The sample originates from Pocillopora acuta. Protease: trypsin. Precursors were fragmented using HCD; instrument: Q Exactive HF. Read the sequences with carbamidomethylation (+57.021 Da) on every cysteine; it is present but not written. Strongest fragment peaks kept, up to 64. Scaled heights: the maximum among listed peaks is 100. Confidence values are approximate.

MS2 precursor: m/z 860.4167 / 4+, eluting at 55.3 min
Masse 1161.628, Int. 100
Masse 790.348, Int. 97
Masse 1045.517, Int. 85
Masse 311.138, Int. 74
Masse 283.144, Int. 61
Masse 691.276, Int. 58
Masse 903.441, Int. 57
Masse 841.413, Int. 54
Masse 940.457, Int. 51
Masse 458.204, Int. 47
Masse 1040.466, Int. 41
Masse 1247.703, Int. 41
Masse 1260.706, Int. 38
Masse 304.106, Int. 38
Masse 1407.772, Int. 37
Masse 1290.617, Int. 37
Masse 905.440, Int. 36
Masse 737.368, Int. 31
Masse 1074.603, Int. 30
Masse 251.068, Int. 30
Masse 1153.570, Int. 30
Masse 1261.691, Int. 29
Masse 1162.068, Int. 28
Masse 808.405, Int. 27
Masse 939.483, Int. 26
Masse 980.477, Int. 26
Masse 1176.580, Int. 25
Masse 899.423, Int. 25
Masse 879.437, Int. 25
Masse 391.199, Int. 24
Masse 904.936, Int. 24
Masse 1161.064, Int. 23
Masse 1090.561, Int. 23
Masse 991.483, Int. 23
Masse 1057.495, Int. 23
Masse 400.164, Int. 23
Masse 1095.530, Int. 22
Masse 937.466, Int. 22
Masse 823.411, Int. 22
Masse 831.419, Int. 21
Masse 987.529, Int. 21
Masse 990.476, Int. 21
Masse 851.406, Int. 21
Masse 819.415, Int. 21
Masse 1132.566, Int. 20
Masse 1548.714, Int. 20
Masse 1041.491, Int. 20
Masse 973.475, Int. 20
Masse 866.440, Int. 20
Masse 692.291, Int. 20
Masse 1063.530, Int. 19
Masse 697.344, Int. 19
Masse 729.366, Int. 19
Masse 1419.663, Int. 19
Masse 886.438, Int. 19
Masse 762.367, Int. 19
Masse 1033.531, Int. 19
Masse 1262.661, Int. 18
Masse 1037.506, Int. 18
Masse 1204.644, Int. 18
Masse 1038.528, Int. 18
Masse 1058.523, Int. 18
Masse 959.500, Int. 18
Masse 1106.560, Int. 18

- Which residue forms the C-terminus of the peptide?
  Lysine (K)

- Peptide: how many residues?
  Length: 29 residues.

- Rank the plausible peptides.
  DFHYQVLSQGSSPLAFLEEHIENYVECVK
Posterior probability: 0.99

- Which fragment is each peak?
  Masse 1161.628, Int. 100 unknown
Masse 790.348, Int. 97 b6
Masse 1045.517, Int. 85 y17²⁺
Masse 311.138, Int. 74 unknown
Masse 283.144, Int. 61 unknown
Masse 691.276, Int. 58 b5
Masse 903.441, Int. 57 b7
Masse 841.413, Int. 54 unknown
Masse 940.457, Int. 51 y15²⁺
Masse 458.204, Int. 47 unknown
Masse 1040.466, Int. 41 y8
Masse 1247.703, Int. 41 unknown
Masse 1260.706, Int. 38 unknown
Masse 304.106, Int. 38 unknown
Masse 1407.772, Int. 37 unknown
Masse 1290.617, Int. 37 y10
Masse 905.440, Int. 36 y14²⁺ M+1
Masse 737.368, Int. 31 unknown
Masse 1074.603, Int. 30 unknown
Masse 251.068, Int. 30 unknown
Masse 1153.570, Int. 30 y9
Masse 1261.691, Int. 29 unknown
Masse 1162.068, Int. 28 unknown
Masse 808.405, Int. 27 unknown
Masse 939.483, Int. 26 unknown
Masse 980.477, Int. 26 unknown
Masse 1176.580, Int. 25 unknown
Masse 899.423, Int. 25 unknown
Masse 879.437, Int. 25 unknown
Masse 391.199, Int. 24 int YQV
Masse 904.936, Int. 24 y14²⁺
Masse 1161.064, Int. 23 y20²⁺
Masse 1090.561, Int. 23 unknown
Masse 991.483, Int. 23 b8 M+1
Masse 1057.495, Int. 23 unknown
Masse 400.164, Int. 23 b3
Masse 1095.530, Int. 22 unknown
Masse 937.466, Int. 22 b17-NH3²⁺
Masse 823.411, Int. 22 unknown
Masse 831.419, Int. 21 unknown
Masse 987.529, Int. 21 unknown
Masse 990.476, Int. 21 b8
Masse 851.406, Int. 21 unknown
Masse 819.415, Int. 21 unknown
Masse 1132.566, Int. 20 y19²⁺
Masse 1548.714, Int. 20 y12
Masse 1041.491, Int. 20 unknown
Masse 973.475, Int. 20 unknown
Masse 866.440, Int. 20 unknown
Masse 692.291, Int. 20 unknown
Masse 1063.530, Int. 19 unknown
Masse 697.344, Int. 19 y17³⁺
Masse 729.366, Int. 19 unknown
Masse 1419.663, Int. 19 y11
Masse 886.438, Int. 19 unknown
Masse 762.367, Int. 19 unknown
Masse 1033.531, Int. 19 unknown
Masse 1262.661, Int. 18 unknown
Masse 1037.506, Int. 18 unknown
Masse 1204.644, Int. 18 unknown
Masse 1038.528, Int. 18 unknown
Masse 1058.523, Int. 18 unknown
Masse 959.500, Int. 18 unknown
Masse 1106.560, Int. 18 unknown

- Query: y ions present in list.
  y8, y9, y10, y11, y12, y14, y15, y17, y19 and y20.

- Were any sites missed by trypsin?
  No.

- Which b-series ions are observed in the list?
  b3, b5, b6, b7 and b8.

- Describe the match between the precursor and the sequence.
  Calculated m/z: 860.4132; error: +4.0 ppm.